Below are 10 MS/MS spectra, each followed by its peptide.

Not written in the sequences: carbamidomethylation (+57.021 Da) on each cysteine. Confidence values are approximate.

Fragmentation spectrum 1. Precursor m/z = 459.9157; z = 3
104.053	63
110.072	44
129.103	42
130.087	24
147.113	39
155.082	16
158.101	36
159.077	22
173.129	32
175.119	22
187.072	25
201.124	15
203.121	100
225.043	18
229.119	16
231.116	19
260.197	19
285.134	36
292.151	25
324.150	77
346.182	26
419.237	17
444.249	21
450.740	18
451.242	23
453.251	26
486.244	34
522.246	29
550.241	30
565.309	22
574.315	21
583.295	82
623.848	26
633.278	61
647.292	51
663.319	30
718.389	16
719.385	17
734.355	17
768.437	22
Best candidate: MVELHTNHGVIK
Confidence in the match: 0.99
Theoretical neutral mass: 1376.7235 Da | Error: +1.3 ppm | Protein match: Peptidyl-prolyl cis-trans isomerase (C7S16_1276, A0AAW9CYJ9) | Protein positions: 1-12 | Taxon: Burkholderia thailandensis | Neutral mass: 1376.725 Da
Peaks accounted for: imm. M 104.05 | imm. H 110.07 | y1-18 129.10 | y1-17 130.09 | y1 147.11 | a2 203.12 | b2 231.12 | y2 260.20 | y8-18(2+) 444.25 | y8(2+) 453.25 | y10-18(2+) 565.31 | y10(2+) 574.32 | y11(2+) 623.85 | y7 768.44

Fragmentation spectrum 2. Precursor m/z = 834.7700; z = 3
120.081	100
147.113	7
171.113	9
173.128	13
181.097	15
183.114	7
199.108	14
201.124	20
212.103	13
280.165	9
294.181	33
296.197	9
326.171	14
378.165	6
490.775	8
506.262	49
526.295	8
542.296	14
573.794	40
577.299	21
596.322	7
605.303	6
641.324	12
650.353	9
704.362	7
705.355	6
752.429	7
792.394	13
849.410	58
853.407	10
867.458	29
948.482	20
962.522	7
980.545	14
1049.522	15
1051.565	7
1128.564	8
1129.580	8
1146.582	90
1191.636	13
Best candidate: VTLGGNPIDIAGTFPTVGSQAPDFK
Confidence in the match: 0.99
Theoretical neutral mass: 2501.2802 Da | Error: +3.2 ppm | Protein match: Thiol peroxidase (tpx, A0AAW9D5C4) | Protein positions: 4-28 | Taxon: Burkholderia thailandensis | Neutral mass: 2501.288 Da
Peaks accounted for: imm. F 120.08 | y1 147.11 | internal LG 171.11 | a2 173.13 | internal PT-18 181.10 | b2-18 183.11 | internal PT 199.11 | b2 201.12 | internal NP 212.10 | y2 294.18 | b3-18 296.20 | internal PID 326.17 | y4 506.26 | b6 542.30 | y11(2+) 573.79 | y5 577.30 | y6 705.36 | b8 752.43 | y7 792.39 | y8 849.41 | b9 867.46 | y9 948.48 | b10-18 962.52 | b10 980.55 | y10 1049.52 | y11-18 1128.56 | y11 1146.58 | b13-18 1191.64

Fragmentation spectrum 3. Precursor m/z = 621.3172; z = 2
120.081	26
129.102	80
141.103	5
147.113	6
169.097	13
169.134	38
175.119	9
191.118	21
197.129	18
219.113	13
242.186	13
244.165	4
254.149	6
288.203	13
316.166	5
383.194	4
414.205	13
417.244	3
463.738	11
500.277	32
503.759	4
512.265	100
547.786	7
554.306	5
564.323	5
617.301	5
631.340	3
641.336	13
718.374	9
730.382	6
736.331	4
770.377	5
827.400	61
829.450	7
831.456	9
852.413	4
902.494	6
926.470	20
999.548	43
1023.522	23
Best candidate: FAPVGESHELR
Confidence in the match: 0.99
Theoretical neutral mass: 1240.6200 Da | Error: -0.2 ppm | Protein match: Riboflavin synthase (ribE, A0AAW9D351) | Protein positions: 114-124 | Taxon: Burkholderia thailandensis | Neutral mass: 1240.620 Da
Peaks accounted for: imm. F 120.08 | internal AP-28 141.10 | internal AP 169.10 | internal PV-28 169.13 | y1 175.12 | a2 191.12 | internal PV 197.13 | b2 219.11 | internal PVG 254.15 | y2 288.20 | b3 316.17 | internal PVGE 383.19 | y7(2+) 414.21 | y3 417.24 | y8(2+) 463.74 | y9(2+) 512.27 | y10(2+) 547.79 | y4 554.31 | y5 641.34 | y6 770.38 | y7 827.40 | y8 926.47 | y9 1023.52

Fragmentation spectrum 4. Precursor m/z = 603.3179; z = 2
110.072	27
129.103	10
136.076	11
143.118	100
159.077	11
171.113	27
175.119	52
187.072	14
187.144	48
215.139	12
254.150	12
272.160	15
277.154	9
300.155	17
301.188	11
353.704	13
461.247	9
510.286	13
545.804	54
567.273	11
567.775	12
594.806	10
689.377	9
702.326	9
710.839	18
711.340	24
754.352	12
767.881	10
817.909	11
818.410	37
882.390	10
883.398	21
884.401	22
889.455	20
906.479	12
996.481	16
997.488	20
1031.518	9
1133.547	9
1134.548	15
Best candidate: DAIAEFEVRR
Confidence in the match: 0.99
Theoretical neutral mass: 1204.6200 Da | Error: +1.0 ppm | Protein match: Large ribosomal subunit protein bL9 (rplI, Q2SWJ6) | Protein positions: 42-51 | Taxon: Burkholderia thailandensis | Neutral mass: 1204.621 Da
Peaks accounted for: a2 159.08 | y1 175.12 | b2 187.07 | a3 272.16 | b3 300.16 | y5(2+) 353.70 | y8(2+) 510.29 | y9(2+) 545.80 | precursor-17(2+) 594.81 | y5-17 689.38 | y6-17 818.41 | y7-17 889.46 | y7 906.48 | b9 1031.52

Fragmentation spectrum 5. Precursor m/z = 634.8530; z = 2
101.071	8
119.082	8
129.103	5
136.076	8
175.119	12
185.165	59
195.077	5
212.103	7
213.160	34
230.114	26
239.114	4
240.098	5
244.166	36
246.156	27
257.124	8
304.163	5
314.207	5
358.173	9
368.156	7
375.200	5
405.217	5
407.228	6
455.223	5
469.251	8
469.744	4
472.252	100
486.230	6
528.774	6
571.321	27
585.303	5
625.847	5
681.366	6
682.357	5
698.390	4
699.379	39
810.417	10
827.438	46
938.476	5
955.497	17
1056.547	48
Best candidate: VITQQQVPEAR
Confidence in the match: 0.99
Theoretical neutral mass: 1267.6884 Da | Error: +2.4 ppm | Neutral mass: 1267.691 Da
Peaks accounted for: imm. Q 101.07 | y1 175.12 | a2 185.17 | internal TQ-18 212.10 | b2 213.16 | internal TQ 230.11 | y2 246.16 | internal QQ 257.12 | b3 314.21 | y3-17 358.17 | y3 375.20 | y7-18(2+) 405.22 | y4-17 455.22 | y8-18(2+) 469.25 | y4 472.25 | internal TQQQ 486.23 | y9(2+) 528.77 | y5 571.32 | precursor-18(2+) 625.85 | y6-17 682.36 | b6 698.39 | y6 699.38 | y7-17 810.42 | y7 827.44 | y8-17 938.48 | y8 955.50 | y9 1056.55

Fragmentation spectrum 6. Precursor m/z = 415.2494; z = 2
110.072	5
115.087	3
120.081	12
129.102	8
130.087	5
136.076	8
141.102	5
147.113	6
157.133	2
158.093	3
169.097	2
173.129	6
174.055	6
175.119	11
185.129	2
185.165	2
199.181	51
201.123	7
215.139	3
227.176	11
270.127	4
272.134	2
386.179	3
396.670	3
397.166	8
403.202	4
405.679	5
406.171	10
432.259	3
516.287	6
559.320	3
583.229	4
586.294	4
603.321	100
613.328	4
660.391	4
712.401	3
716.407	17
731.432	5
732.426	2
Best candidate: IISLNNR
Confidence in the match: 0.99
Theoretical neutral mass: 828.4818 Da | Error: +3.0 ppm | Protein match: Acetolactate synthase (ilvB, A0AAW9D073) | Protein positions: 486-492 | Taxon: Burkholderia thailandensis | Neutral mass: 828.484 Da
Peaks accounted for: y1-17 158.09 | internal IS-28 173.13 | y1 175.12 | a2 199.18 | internal IS 201.12 | b2 227.18 | y2-17 272.13 | y3-17 386.18 | y3 403.20 | y4 516.29 | y5-17 586.29 | y5 603.32 | y6 716.41

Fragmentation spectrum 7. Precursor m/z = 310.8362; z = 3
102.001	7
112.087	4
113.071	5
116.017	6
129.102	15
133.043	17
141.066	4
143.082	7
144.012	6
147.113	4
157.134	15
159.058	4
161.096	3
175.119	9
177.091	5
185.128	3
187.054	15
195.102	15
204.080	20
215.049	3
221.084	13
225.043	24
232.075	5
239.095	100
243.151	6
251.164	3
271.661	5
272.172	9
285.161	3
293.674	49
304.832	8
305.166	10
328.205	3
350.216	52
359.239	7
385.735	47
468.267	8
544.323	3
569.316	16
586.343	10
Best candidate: CAITGRPR
Confidence in the match: 0.99
Theoretical neutral mass: 929.4865 Da | Error: +0.3 ppm | Protein match: Small ribosomal subunit protein uS14 (rpsN, Q2SU40) | Protein positions: 64-71 | Taxon: Burkholderia thailandensis | Neutral mass: 929.487 Da
Peaks accounted for: imm. R-17 112.09 | a1 133.04 | internal AI-28 157.13 | y1 175.12 | internal AI 185.13 | a2 204.08 | b2 232.08 | y4(2+) 243.15 | y2 272.17 | y5-17(2+) 285.16 | y5(2+) 293.67 | precursor-18(3+) 304.83 | y6(2+) 350.22 | y7(2+) 385.74 | y4-17 468.27 | y5-17 569.32 | y5 586.34

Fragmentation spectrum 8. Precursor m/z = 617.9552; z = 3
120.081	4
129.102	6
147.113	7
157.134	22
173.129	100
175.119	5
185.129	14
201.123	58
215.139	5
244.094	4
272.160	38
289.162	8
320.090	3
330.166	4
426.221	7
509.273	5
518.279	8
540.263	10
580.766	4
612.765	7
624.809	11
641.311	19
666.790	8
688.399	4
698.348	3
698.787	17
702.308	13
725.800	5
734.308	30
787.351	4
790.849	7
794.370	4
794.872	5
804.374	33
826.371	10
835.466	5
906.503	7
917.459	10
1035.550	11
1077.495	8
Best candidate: SLAIAGDM[Oxidation]CIYTNHNR
Confidence in the match: 0.99
Theoretical neutral mass: 1850.8404 Da | Error: +1.8 ppm | Protein match: ATP-dependent protease subunit HslV (hslV, A0AAW9CZ06) | Protein positions: 157-172 | Taxon: Burkholderia thailandensis | Neutral mass: 1850.844 Da
Peaks accounted for: internal LA-28 157.13 | a2 173.13 | y1 175.12 | internal LA 185.13 | b2 201.12 | internal AGD 244.09 | b3 272.16 | y2 289.16 | internal GDM[Oxidation] 320.09 | y3 426.22 | y4 540.26 | y9-64(2+) 580.77 | y9(2+) 612.77 | y5 641.31 | y11-64(2+) 666.79 | y11(2+) 698.79 | y12-64(2+) 702.31 | y12-17(2+) 725.80 | y12(2+) 734.31 | y6-17 787.35 | y13(2+) 790.85 | y14-64(2+) 794.37 | y14-64(2+) M+1 794.87 | y6 804.37 | y14(2+) 826.37 | y7 917.46 | y8 1077.50

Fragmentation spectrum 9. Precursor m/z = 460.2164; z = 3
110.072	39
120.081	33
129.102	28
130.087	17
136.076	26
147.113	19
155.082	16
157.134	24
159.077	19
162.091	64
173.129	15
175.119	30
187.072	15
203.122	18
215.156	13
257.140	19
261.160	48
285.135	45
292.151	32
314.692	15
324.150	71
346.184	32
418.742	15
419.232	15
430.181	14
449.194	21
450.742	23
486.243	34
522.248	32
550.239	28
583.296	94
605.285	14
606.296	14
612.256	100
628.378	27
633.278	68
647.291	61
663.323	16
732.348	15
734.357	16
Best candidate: HFYGQVPGM[Oxidation]GGGR
Confidence in the match: 0.99
Theoretical neutral mass: 1377.6248 Da | Error: +1.9 ppm | Protein match: Probable periplasmic serine endoprotease DegP-like (C7S16_2775, A0AAW9CYL9) | Protein positions: 79-91 | Taxon: Burkholderia thailandensis | Neutral mass: 1377.627 Da
Peaks accounted for: imm. H 110.07 | imm. F 120.08 | imm. Y 136.08 | y1 175.12 | a2 257.14 | b2 285.14 | y7-64(2+) 292.15 | y7(2+) 324.15 | y4 346.18 | y6-64 486.24 | y6 550.24 | y7-64 583.30 | a5 605.29 | b5 633.28 | y7 647.29 | b6 732.35

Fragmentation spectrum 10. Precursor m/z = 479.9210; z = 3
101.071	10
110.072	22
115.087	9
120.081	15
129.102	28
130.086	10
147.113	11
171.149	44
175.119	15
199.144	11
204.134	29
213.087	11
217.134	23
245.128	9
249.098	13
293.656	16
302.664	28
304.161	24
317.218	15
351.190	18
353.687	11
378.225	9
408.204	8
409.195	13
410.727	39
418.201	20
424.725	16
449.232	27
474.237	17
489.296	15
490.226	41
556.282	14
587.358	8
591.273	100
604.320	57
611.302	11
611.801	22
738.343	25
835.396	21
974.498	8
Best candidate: VVQHEYDHLIGK
Confidence in the match: 0.99
Theoretical neutral mass: 1436.7412 Da | Error: -0.0 ppm | Protein match: Peptide deformylase (def, A0AAW9D2V1) | Protein positions: 138-149 | Taxon: Burkholderia thailandensis | Neutral mass: 1436.741 Da
Peaks accounted for: imm. Q 101.07 | imm. H 110.07 | y1-18 129.10 | y1-17 130.09 | y1 147.11 | a2 171.15 | b2 199.14 | y2 204.13 | y3 317.22 | y9(2+) 556.28 | y10-18(2+) 611.30 | y10-17(2+) 611.80 | y8 974.50

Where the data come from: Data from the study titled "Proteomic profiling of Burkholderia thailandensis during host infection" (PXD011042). Species listed for the study: Homo sapiens and Burkholderia thailandensis. The study applies BONCAT labelling (azidonorleucine incorporated through an engineered methionyl-tRNA synthetase, then biotin click chemistry and streptavidin enrichment) to Burkholderia thailandensis. It profiles the bacterial proteome during infection of A549 human lung epithelial cells and compares it with bacterial monoculture in LB. Input lysates and enriched eluates were analysed, with three biological replicates per condition for the quantitative comparison. The proteins were cleaved with trypsin. The experiment used Q Exactive as its mass spectrometer.